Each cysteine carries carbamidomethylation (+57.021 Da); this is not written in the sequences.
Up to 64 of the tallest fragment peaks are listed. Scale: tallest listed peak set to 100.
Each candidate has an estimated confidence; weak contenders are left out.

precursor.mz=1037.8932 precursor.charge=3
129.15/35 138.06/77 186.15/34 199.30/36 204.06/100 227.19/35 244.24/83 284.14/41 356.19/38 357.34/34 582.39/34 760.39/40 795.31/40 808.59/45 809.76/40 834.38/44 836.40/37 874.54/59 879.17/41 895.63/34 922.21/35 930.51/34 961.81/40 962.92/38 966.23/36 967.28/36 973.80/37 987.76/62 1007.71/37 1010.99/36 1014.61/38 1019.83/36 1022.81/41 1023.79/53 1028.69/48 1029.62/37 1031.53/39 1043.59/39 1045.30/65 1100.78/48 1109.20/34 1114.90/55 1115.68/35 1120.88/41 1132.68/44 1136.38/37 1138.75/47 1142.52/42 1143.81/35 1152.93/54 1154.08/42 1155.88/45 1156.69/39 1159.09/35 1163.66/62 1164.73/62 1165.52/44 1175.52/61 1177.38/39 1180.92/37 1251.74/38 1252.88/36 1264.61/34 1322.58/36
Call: LIELDQYLDKDHYTLIDQSPVAAILPK (90%)
Calculated monoisotopic mass: 3110.6540 Da | Mass error: +1.2 ppm | Explained intensity: 29% | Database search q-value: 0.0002 | Neutral mass: 3110.658 Da | Residues whose order the peaks leave open: Q6-T14, P20-L25, P26-K27
Labelled peaks:
244.24	y2 +PK
808.59	y8
895.63	y9 +S
1023.79	y10 +Q
1138.75	y11 +D
1251.74	y12 +I
1264.61	y22^2+
1322.58	y23^2+ +D
227.19	b2 +LI
356.19	b3 +E
874.54	b14^2+
987.76	b16^2+ +LI
1045.30	b17^2+ +D
1109.20	b18^2+ +Q
1152.93	b19^2+ +S
129.15	y1-18
199.30	a2
1252.88	y12 iso1

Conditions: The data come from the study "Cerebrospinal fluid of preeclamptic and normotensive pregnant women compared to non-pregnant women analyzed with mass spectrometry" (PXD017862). Source species: Homo sapiens. The sample: material: cerebrospinal fluid; clinical group: preeclampsia. Protein cleavage by trypsin. Acquisition was done on Orbitrap Fusion Lumos. Fragments were measured at unit resolution, so match them within 0.5 m/z.